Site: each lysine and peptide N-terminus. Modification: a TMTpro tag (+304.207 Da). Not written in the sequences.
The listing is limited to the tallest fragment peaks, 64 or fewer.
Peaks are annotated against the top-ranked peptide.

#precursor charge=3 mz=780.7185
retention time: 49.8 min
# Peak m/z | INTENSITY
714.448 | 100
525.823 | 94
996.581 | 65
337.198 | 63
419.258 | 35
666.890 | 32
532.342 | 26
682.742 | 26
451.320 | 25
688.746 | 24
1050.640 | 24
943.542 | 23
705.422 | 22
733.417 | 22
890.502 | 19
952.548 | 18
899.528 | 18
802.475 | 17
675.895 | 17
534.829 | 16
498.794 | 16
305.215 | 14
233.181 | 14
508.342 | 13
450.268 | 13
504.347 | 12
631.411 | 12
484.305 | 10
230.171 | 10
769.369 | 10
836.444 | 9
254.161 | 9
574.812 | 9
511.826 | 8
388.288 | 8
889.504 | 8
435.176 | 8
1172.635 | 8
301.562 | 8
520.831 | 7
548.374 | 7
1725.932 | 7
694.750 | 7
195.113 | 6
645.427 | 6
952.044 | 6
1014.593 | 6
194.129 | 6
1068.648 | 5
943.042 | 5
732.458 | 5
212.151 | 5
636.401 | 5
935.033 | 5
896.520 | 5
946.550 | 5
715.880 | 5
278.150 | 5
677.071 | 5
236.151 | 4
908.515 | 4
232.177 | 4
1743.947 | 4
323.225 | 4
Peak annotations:
195.113: int. PP
254.161: int. PR
305.215: whole tag
419.258: b1
435.176: int. T[Phospho]PR
450.268: y6-H3PO4^2
451.320: y1
484.305: b6-H3PO4^2
498.794: y7-H3PO4^2
504.347: a2
508.342: y2
532.342: b2
574.812: b7-H3PO4^2
631.411: b3
636.401: y3
705.422: y4-H3PO4
714.448: b4-H3PO4
715.880: y10-H3PO4^2
802.475: y5-H3PO4
899.528: y6-H3PO4
996.581: y7-H3PO4
Putative IDs:
1. NIVT[Phospho]PRT[Phospho]PPPS[Phospho]QGK, moderate
Observed mass: 2339.134 Da

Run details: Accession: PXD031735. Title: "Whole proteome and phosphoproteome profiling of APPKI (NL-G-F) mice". The biological material was derived from Mus musculus. Conditions of this sample: material: brain. For digestion, trypsin was used. Run on Q Exactive HF, fragmented with HCD.